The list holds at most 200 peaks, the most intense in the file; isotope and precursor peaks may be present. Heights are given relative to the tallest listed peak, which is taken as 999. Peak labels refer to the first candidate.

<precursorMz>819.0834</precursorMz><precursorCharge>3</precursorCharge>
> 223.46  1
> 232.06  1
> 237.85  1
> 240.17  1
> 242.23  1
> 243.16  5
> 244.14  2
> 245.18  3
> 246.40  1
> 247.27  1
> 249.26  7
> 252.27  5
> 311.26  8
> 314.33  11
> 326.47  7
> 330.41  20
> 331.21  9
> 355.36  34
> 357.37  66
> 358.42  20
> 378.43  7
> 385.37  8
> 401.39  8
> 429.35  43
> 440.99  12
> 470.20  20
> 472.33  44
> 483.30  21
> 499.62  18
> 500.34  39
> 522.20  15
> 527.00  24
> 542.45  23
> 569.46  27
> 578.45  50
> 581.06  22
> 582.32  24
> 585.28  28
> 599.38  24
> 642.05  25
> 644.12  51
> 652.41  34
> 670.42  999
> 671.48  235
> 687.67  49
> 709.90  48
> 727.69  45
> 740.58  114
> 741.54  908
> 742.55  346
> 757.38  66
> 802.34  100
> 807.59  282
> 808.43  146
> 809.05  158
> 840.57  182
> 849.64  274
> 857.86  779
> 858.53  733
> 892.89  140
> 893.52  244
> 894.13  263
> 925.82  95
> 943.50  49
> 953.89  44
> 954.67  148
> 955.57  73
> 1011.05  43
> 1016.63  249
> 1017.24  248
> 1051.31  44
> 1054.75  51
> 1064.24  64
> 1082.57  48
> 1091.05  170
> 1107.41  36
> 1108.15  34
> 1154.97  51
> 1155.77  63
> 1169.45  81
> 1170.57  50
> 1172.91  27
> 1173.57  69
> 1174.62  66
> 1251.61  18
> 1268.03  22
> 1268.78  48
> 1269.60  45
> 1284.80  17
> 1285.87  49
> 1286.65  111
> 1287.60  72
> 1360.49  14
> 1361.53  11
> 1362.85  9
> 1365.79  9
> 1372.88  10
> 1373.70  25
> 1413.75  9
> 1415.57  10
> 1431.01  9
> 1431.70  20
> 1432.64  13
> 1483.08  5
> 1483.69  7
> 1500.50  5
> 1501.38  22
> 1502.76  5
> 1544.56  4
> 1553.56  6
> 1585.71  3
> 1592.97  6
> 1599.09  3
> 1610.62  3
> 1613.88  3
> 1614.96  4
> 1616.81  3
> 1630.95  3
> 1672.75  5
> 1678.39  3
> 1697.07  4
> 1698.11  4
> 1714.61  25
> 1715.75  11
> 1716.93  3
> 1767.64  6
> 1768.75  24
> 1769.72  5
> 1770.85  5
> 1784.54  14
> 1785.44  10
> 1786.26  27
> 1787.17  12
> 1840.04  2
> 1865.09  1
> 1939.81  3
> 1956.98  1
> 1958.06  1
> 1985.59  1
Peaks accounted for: {"670.42": "y6+", "741.54": "y7+", "857.86": "b15++", "742.55": "y7+ isotope", "1016.63": "a9+", "893.52": "b16++", "671.48": "y6+ isotope", "840.57": "y8+", "954.67": "y9+", "1286.65": "b11+", "955.57": "y9+ isotope", "1287.60": "b11+ isotope", "1173.57": "b10+", "757.38": "b7+", "357.37": "y3+", "644.12": "b11++", "943.50": "b8+", "1082.57": "y10+", "472.33": "y4+", "1051.31": "y19++", "652.41": "y6-H2O+", "355.36": "b3+", "585.28": "y11++", "642.05": "y12++", "1373.70": "b12+", "582.32": "b5-NH3+", "599.38": "b5+", "470.20": "b4+", "358.42": "y3+ isotope"}
First choice: QLIDEGTWTEISQNVAPTDPLK, 0.99
PTMs: none | Molecular formula: C108H171N27O38 | Calculated monoisotopic mass: 2454.2278 Da | Error: +0.2 ppm | Explained intensity: 53% | Cleavages seen: 14 of 21 | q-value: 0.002 | Measured neutral mass: 2454.228 Da | Order not fixed by the main ion series: Q1-I3, G6-T7, T9-E10, P17-T18, P20-K22

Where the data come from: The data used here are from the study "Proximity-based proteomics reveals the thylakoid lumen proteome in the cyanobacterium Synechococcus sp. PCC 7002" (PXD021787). The study's record names Synechococcus sp. and Picosynechococcus sp. PCC 7002. APEX2 proximity labelling was used to map the thylakoid lumen proteome of the cyanobacterium Synechococcus sp. PCC 7002. Biotinylated proteins from cells expressing lumen-targeted PsbU-APEX2 were compared with those from cells expressing cytoplasmic GFP-APEX2 (two independent samples each) by label-free proteomics. Conditions of this sample: strain: PCC 7002; material: cells; medium: A+ medium, 37 °C, continuous light; treatment: biotin-phenol 2.5 mM 30 min then H2O2 10 mM 1 min (APEX2 labelling); extract: streptavidin enrichment of biotinylated proteins, on-bead trypsin digest. Enzyme: trypsin. Spectrometer: Q Exactive HF-X. Low-resolution MS/MS; allow 0.5 m/z on fragment masses.